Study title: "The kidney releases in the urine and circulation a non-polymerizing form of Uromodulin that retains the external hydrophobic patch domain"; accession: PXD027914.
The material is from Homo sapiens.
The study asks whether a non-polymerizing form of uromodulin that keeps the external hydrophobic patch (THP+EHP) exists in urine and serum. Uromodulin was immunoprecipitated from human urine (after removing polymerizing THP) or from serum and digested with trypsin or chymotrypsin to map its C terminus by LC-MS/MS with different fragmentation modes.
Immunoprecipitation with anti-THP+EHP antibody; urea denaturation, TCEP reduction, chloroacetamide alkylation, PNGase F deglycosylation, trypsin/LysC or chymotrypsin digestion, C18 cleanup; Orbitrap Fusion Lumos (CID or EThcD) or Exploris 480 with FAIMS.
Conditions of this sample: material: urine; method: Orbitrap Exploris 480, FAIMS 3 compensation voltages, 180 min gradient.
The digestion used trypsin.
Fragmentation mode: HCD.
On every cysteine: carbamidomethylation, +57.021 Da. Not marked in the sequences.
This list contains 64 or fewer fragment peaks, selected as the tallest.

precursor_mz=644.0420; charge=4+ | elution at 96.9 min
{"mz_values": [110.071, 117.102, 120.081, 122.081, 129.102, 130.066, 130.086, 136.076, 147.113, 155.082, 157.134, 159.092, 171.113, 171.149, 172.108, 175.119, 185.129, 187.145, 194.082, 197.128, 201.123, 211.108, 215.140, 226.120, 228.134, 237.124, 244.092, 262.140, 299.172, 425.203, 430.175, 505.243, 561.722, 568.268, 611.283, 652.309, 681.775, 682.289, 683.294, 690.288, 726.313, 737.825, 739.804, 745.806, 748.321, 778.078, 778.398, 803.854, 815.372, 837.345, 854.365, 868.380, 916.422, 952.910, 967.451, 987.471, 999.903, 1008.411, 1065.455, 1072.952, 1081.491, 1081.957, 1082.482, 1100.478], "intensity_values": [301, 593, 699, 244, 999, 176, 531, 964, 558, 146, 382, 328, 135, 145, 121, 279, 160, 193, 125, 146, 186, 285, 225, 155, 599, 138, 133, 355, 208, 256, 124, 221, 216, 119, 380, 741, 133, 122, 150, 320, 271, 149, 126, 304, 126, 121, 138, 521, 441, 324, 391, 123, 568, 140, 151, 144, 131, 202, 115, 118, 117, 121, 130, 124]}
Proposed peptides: {"VQALEEANNDLENKIQDWYDK and a potassium ion in place of a proton (+37.956 Da), position not fixed by the fragments": 0.40}
Measured neutral mass: 2572.139 Da
Fragment matches: 129.102 [y1-H2O] | 136.076 [immonium Y] | 228.134 [b2] | 147.113 [y1] | 130.086 [y1-NH3] | 803.854 [b14 2+] | 854.365 [y6] | 611.283 [y4] | 262.140 [y2] | 159.092 [immonium W] | 837.345 [y6-NH3] | 211.108 [b2-NH3] | 726.313 [y5] | 425.203 [y3] | 299.172 [b3] | 967.451 [y7] | 430.175 [QDW internal] | 1072.952 [y17-NH3 2+]